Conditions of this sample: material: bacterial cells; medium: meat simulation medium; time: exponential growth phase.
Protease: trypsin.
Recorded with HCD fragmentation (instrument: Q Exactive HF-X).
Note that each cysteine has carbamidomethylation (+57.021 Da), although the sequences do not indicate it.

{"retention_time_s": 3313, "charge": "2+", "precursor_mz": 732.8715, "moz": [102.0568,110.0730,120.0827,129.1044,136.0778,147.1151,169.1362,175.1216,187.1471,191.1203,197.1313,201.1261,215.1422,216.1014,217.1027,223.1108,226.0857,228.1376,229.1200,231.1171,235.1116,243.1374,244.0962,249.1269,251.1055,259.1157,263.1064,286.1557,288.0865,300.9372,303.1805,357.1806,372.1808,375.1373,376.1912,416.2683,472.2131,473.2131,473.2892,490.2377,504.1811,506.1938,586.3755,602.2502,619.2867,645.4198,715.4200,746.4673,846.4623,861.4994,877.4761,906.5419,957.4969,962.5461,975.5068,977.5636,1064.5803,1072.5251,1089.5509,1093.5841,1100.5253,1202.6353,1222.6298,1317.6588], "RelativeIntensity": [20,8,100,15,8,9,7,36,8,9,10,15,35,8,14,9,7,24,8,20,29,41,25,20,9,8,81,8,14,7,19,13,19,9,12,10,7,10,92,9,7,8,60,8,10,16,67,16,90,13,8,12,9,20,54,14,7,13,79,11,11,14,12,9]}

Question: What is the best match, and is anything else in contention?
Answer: {"FDINEMEIGLQR": "99%"}

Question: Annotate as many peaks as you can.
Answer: 102.0568: imm. E; 120.0827: imm. F; 175.1216: y1; 201.1261: internal-DI-CO; 215.1422: internal-EI-CO; 216.1014: internal-NE-CO; 226.0857: internal-NE-H2O; 228.1376: internal-IN; 229.1200: internal-DI; 235.1116: a2; 243.1374: internal-EI; 244.0962: internal-NE; 263.1064: b2; 286.1557: y2-NH3; 303.1805: y2; 357.1806: internal-INE; 375.1373: internal-NEM; 376.1912: b3; 416.2683: y3; 472.2131: internal-DINE; 473.2131: b4-NH3; 473.2892: y4; 490.2377: b4; 504.1811: internal-NEME; 586.3755: y5; 602.2502: b5-NH3; 619.2867: b5; 715.4200: y6; 846.4623: y7; 957.4969: y8-H2O; 975.5068: y8; 1072.5251: y9-NH3; 1089.5509: y9; 1202.6353: y10; 1317.6588: y11

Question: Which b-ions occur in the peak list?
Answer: b2, b3, b4 and b5.

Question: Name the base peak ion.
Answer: You are looking at imm. F at m/z 120.0827, which corresponds to the immonium ion of phenylalanine.